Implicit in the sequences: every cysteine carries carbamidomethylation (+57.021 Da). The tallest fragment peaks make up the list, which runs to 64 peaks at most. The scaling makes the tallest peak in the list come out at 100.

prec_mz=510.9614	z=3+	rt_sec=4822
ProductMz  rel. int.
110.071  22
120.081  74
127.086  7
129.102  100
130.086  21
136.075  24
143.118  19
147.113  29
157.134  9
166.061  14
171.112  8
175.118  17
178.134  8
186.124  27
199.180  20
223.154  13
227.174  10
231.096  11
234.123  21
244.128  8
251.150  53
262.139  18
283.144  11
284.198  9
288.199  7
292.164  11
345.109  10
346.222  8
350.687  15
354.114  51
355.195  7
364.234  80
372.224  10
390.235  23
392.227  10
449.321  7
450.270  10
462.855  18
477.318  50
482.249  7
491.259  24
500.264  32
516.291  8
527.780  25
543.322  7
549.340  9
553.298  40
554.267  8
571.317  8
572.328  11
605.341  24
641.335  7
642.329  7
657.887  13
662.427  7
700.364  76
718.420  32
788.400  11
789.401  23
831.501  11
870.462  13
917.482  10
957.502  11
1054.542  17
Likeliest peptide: LHLIPSGIFYKDK (very strong, 99%)
Chemical formula: C74H115N17O18; Error: +1.2 ppm; Bonds covered: 11 of 12; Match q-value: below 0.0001; Precursor neutral mass: 1529.862 Da; Stretches of unproven order: L1-H2
Identified fragments:
m/z 110.07: immonium H
m/z 120.08: immonium F
m/z 129.10: y1-H2O
m/z 130.09: y1-NH3
m/z 136.08: immonium Y
m/z 143.12: internal-GI-CO
m/z 147.11: y1
m/z 171.11: internal-GI
m/z 199.18: internal-LI-CO
m/z 223.15: a2
m/z 227.17: internal-LI
m/z 244.13: y2-H2O
m/z 251.15: b2
m/z 262.14: y2
m/z 292.16: internal-YK
m/z 346.22: b3-H2O
m/z 350.69: y5²⁺
m/z 355.20: internal-IPSG
m/z 364.23: b3
m/z 372.22: y3-H2O
m/z 390.24: y3
m/z 449.32: a4
m/z 477.32: b4
m/z 527.78: y9²⁺
m/z 553.30: y4
m/z 571.32: b10²⁺
m/z 700.36: y5
m/z 718.42: b7
m/z 831.50: b8
m/z 870.46: y7
m/z 957.50: y8
m/z 1054.54: y9

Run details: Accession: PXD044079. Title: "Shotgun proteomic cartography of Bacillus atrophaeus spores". The sample was obtained from Bacillus atrophaeus ATCC 9372. Conditions of this sample: strain: ATCC 9372; material: spores; extract: SDS-PAGE single band, trypsin digest. Cleavage enzyme: trypsin. Spectrometer: Q Exactive HF.